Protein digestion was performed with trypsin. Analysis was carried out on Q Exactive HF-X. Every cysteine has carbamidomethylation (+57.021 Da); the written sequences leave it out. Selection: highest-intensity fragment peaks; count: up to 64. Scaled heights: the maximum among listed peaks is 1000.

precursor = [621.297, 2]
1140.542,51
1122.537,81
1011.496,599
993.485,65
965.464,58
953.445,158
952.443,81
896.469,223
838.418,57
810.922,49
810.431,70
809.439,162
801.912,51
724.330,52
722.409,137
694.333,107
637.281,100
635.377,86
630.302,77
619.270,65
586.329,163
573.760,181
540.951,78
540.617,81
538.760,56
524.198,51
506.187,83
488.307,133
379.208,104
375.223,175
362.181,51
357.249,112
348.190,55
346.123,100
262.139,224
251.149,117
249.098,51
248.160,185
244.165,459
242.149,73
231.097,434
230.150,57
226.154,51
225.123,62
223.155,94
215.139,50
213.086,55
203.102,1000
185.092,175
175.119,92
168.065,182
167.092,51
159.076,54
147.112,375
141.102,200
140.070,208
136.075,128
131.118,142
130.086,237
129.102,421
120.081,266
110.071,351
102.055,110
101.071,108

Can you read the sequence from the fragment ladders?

Since the precursor at m/z 621.297 has charge 2+, its neutral mass is 1240.579 Da.

y series from the C-terminal end, starting value H2O + H+ (19.018):
y1 147.112: +128.094 = K
y2 262.139: +115.027 = D
y3 375.223: +113.084 = L/I
y4 488.307: +113.084 = L/I
y5 635.377: +147.070 = F
y6 722.409: +87.032 = S
y7 809.439: +87.030 = S
y8 896.469: +87.030 = S
y9 1011.496: +115.027 = D
y10 1140.542: +129.046 = E
Whole peptide (MH+) minus the last y ion: 101.04 = T

Reading the b ions from the N-terminus, with a proton (1.007) as the start:
b2 231.097: +230.090 = a gap that fits E + T, or M + V (order open)
b3 346.123: +115.026 = D

Matched to TEDSSSFLIDK, 1240.582 Da calc. These steps cannot tell L from I.

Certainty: 0.99
Marked peaks:
  203.102 a_2
  1011.496 y_9
  231.097 b_2
  129.102 y_1-H2O
  147.112 y_1
  120.081 F immonium
  130.086 y_1-NH3
  262.139 y_2
  896.469 y_8
  375.223 y_3
  809.439 y_7
  722.409 y_6
  488.307 y_4
  102.055 E immonium
  346.123 b_3
  635.377 y_5
  1122.537 y_10-H2O
  993.485 y_9-H2O
  213.086 b_2-H2O
  348.190 int SFL
  1140.542 y_10